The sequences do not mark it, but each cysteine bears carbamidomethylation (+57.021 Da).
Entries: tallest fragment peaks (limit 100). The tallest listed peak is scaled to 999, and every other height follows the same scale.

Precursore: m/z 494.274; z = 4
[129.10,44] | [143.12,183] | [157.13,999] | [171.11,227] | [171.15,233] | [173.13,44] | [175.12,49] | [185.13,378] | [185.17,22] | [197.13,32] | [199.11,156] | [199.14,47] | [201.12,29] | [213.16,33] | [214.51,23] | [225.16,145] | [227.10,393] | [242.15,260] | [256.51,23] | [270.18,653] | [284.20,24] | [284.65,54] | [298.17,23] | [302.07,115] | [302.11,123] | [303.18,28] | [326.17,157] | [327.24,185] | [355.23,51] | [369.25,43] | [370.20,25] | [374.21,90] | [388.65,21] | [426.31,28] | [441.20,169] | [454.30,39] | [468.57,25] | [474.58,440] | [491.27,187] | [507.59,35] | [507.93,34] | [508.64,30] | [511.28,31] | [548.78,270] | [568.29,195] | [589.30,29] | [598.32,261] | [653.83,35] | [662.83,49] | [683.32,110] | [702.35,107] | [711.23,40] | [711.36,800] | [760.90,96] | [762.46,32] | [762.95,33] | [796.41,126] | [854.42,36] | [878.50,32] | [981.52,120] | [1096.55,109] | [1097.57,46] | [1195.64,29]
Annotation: 175.12 y1 +R, 303.18 y2 +Q, 374.21 y3 +A, 511.28 y4 +H, 568.29 y5 +G, 284.65 y5^2, 683.32 y6 +D, 796.41 y7 +L, 981.52 y9 +GK, 491.27 y9^2, 1096.55 y10 +N[Deamidated], 548.78 y10^2, 598.32 y11^2 +V, 662.83 y12^2 +E, 711.36 y13^2 +P, 474.58 y13^3, 760.90 y14^2 +V, 507.59 y14^3, 185.13 b2 +AL, 242.15 b3 +G, 355.23 b4 +L, 454.30 b5 +V, 589.30 y11-H2O^2, 653.83 y12-H2O^2, 702.35 y13-H2O^2, 157.13 a2, 327.24 a4, 426.31 a5, 143.12 int. LG-CO, 171.11 int. LG, 171.15 int. VV-CO, 185.17 int. LV-CO, 197.13 int. VP, 199.11 int. PE-CO, 199.14 int. VV, 213.16 int. LV, 227.10 int. PE, 270.18 int. GLV, 284.20 int. LGL, 326.17 int. VPE, 369.25 int. GLVV, 441.20 int. PEVN[Deamidated]
Peptide matches: {"ALGLVVPEVN[Deamidated]GKLDGHAQR": "99%"}
PTMs: deamidation on N10
Molecular formula: C86H144N26O27
Monoisotopic mass: 1973.0694 Da
Share of listed intensity explained: 89%
Bonds covered: 16 of 18
Measured neutral mass: 1973.067 Da

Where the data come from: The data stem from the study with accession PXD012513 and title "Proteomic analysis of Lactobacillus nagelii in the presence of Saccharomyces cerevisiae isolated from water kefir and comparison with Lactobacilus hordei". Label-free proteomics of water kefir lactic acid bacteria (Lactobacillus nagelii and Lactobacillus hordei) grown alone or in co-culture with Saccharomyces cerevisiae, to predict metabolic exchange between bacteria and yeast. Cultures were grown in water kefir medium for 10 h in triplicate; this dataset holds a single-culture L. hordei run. Conditions of this sample: organism: Liquorilactobacillus hordei; strain: TMW 1.1822; material: whole culture cells; treatment: none (single culture); time: 10 hour; medium: water kefir medium. Enzyme: trypsin. Instrument: Q Exactive HF, HCD.